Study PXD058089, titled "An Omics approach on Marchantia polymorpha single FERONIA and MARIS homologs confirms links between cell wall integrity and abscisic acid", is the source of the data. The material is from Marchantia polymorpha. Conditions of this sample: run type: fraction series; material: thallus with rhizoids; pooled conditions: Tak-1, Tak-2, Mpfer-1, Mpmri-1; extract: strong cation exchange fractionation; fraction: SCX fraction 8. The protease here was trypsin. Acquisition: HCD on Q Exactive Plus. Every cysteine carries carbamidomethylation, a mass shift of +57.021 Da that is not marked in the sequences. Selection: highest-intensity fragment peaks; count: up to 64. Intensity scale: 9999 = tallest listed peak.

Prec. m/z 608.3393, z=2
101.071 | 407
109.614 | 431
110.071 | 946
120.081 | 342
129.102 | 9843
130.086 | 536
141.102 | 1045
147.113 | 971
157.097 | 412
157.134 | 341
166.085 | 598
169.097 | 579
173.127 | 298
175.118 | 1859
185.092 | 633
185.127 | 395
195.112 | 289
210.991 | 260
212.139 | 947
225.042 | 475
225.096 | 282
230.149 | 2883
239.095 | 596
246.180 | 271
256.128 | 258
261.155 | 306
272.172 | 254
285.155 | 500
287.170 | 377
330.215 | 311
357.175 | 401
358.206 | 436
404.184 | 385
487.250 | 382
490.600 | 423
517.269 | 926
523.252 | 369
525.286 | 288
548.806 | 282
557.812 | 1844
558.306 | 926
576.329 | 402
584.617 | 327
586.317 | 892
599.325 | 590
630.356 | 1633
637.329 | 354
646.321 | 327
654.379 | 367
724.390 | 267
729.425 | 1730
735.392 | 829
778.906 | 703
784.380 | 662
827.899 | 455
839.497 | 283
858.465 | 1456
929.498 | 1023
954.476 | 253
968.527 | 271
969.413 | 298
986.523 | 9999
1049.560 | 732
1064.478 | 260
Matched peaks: 175.118 y1, 212.139 b2-H2O, 230.149 b2, 287.170 b3, 330.215 a4, 357.175 int(GAEV), 358.206 b4, 404.184 y3, 487.250 b5, 517.269 y4, 548.806 y10-H2O 2+, 557.812 y10 2+, 586.317 b6, 599.325 prec-H2O 2+, 630.356 y5, 729.425 y6, 858.465 y7, 929.498 y8, 986.523 y9
Best match: TKGAEVILNDR
ID confidence: almost certain
Modified residues: none
Molecular formula: C51H90N16O18
Intensity explained: 49%
Bonds covered: 9 of 10